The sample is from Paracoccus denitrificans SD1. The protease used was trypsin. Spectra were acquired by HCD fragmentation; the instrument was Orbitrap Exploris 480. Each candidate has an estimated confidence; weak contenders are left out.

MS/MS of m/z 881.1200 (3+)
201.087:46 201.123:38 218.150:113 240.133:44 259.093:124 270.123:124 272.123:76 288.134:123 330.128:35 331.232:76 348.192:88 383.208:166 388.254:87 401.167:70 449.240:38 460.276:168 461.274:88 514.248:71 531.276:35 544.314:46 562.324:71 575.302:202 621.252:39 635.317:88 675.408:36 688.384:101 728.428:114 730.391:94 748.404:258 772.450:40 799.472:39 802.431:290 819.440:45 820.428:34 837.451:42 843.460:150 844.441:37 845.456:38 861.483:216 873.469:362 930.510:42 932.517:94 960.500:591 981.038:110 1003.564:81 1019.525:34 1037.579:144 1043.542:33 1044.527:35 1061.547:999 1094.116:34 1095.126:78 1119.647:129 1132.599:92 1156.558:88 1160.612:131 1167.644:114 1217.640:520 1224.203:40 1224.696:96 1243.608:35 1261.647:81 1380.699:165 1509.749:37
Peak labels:
218.150	y2
331.232	y3
460.276	y4
575.302	y5
688.384	y6
802.431	y7
873.469	y8
960.500	y9
1061.547	y10
531.276	y10(2+)
1160.612	y11
1217.640	y12
1380.699	y13
1509.749	y14
288.134	b2
635.317	b5
748.404	b6
861.483	b7
932.517	b8
1003.564	b9
1132.599	b10
1261.647	b11
201.123	y2-NH3
1043.542	y10-H2O
1044.527	y10-NH3
270.123	b2-H2O
383.208	b3-H2O
730.391	b6-H2O
201.087	internal AE
259.093	internal EE
272.123	internal AAE
330.128	internal AEE
348.192	internal LYA
401.167	internal AAEE
449.240	internal TLYA
461.274	internal LYAL
Candidate sequences:
1. WTLYALIAAEEYGVTSANIDELAK [very high, 99%]
Modified residues: none
Elemental formula: C121H185N27O39
Calculated monoisotopic mass: 2640.3323 Da
Precursor error: +2.2 ppm
Intensity explained: 76%
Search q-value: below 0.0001
Measured neutral mass: 2640.338 Da
Stretches of unproven order: W1-T2, L3-A5, A23-K24